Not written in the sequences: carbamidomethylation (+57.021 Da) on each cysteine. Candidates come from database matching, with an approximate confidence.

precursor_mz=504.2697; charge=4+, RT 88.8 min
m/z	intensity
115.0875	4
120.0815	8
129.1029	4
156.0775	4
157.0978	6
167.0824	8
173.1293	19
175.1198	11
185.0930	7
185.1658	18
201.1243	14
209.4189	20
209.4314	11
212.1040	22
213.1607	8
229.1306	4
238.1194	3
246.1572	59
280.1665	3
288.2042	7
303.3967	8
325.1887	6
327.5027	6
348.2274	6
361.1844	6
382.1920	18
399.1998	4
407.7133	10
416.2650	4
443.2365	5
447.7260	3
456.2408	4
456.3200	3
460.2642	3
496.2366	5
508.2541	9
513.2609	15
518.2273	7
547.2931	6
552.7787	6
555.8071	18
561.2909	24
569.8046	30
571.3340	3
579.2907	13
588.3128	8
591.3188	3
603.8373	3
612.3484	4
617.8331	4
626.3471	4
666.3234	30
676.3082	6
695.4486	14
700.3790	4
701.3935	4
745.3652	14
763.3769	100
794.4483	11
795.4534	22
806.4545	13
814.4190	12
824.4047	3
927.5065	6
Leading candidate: RGAGTKENPNLIPSAFDAR
Est. probability: 99%
Alternative assignments: nothing close
Monoisotopic mass: 2013.0392 Da
Mass error: +5.2 ppm
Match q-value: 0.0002
From protein: RH49324p (COX5B, Q86NN8)
Species: Drosophila melanogaster
Observed mass: 2013.050 Da
Stretches of unproven order: R1-T5
Peaks accounted for:
763.3769 y7
246.1572 y2
569.8046 b11++
666.3234 y6
561.2909 b11-NH3++
212.1040 int NP
382.1920 y7++
513.2609 b10++
745.3652 y7-H2O
579.2907 y5
814.4190 b8
175.1198 y1
407.7133 b8++
508.2541 y4
120.0815 imm(F)
167.0824 int PS-H2O
185.0930 int PS
518.2273 int PSAFD
361.1844 y3
325.1887 int PNL
157.0978 int PS-CO
443.2365 b5
626.3471 b12++
456.2408 b9++
399.1998 b8-NH3++
617.8331 b12-NH3++
700.3790 b7
229.1306 y2-NH3
571.3340 b6
447.7260 b9-NH3++

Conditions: The origin of the sample is Drosophila melanogaster. Enzyme used for proteolysis: trypsin. The method of fragmentation was HCD.